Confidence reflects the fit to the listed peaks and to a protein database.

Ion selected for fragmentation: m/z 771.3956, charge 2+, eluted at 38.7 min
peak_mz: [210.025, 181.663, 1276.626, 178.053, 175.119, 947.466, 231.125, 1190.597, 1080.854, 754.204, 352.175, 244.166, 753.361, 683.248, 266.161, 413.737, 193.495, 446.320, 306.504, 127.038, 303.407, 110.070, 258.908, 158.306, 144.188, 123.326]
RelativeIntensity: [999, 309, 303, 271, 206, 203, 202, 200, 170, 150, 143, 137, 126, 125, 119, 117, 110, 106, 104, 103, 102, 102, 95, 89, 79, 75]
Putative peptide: KHSEIMGTINQQR
How sure: 90%
Modifications: none
From protein: Cell wall synthesis protein Wag31 (wag31, P9WMU1)
Location: 190-202
Precursor neutral mass: 1540.777 Da
Peak assignments:
ion	m/z
y11	1276.626
y1	175.119
y8	947.466
b2	266.161
imm(H)	110.070

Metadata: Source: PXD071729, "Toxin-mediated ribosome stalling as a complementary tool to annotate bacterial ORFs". The biological source of the sample is Mycobacterium tuberculosis H37Rv. Enzyme: trypsin. The mass spectrometer used for acquisition was Orbitrap Eclipse.